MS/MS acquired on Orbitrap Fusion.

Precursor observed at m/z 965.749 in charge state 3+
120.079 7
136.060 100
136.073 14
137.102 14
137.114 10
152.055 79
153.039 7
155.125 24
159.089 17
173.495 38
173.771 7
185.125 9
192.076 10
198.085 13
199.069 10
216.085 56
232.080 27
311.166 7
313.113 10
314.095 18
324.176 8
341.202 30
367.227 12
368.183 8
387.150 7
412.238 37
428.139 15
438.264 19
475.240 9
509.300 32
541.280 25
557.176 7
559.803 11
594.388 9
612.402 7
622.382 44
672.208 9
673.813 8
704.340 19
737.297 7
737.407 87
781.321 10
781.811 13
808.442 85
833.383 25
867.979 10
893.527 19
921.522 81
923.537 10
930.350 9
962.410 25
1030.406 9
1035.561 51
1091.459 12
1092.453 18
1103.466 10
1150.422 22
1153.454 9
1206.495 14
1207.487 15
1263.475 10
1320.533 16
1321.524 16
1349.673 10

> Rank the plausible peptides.
R(+10)SLAALDALNT(ph)DDENDEEEYEAWK(+8) (prob. 99%)

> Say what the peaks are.
- 737.41: b(7)
- 808.44: b(8)
- 921.52: b(9)
- 1035.56: b(10)
- 622.38: b(6)
- 412.24: y(3)
- 509.30: b(5)
- 341.20: y(2)
- 541.28: y(4)
- 833.38: y(6)
- 962.41: y(7)
- 155.13: y(1)
- 704.34: y(5)
- 438.26: b(4)
- 893.53: a(9)
- 159.09: W immonium
- 1321.52: y(22)^2
- 1320.53: y(10)
- 1207.49: y(9) iso1
- 1206.50: y(9)
- 136.07: Y immonium
- 1091.46: y(8)
- 367.23: b(3)
- 559.80: b(11)-H3PO4^2
- 137.11: y(1)-H2O
- 185.13: internal-LA
- 594.39: a(6)
- 324.18: y(2)-NH3

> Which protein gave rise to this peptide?
Microfibrillar-associated protein 1 (MFAP1, P55081), residues 257 to 280.